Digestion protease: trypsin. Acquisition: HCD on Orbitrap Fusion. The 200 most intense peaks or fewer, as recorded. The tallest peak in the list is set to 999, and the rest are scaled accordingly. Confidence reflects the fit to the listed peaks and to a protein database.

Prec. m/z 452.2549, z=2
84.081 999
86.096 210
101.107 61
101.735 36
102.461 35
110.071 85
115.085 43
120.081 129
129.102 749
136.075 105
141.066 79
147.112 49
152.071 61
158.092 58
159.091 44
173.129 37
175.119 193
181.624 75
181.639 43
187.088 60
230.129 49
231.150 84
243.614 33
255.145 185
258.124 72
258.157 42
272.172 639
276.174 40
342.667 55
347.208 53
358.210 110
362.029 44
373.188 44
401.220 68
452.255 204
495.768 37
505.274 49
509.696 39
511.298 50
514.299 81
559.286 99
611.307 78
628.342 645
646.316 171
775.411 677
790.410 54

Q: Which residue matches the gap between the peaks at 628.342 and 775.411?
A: A residue mass of 147.068, that of phenylalanine (F), matches the observed gap of 147.069.

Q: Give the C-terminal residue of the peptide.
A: R, that is, arginine.

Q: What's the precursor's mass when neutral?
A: The neutral mass is 902.495 Da, from (m/z − 1.00728) × 2.

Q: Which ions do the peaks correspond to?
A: 175.12 [y1]; 272.17 [y2]; 401.22 [y3]; 514.30 [y4]; 628.34 [y5]; 775.41 [y6]; 276.17 [b2]; 158.09 [y1-NH3]; 255.15 [y2-NH3]; 258.16 [b2-H2O]; 373.19 [b3-NH3]; 101.11 [a1]; 452.26 [prec++]; 84.08 [immonium K-NH3]; 86.10 [immonium L/I]; 120.08 [immonium F]

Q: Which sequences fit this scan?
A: KFNIEPR [confident, 99%]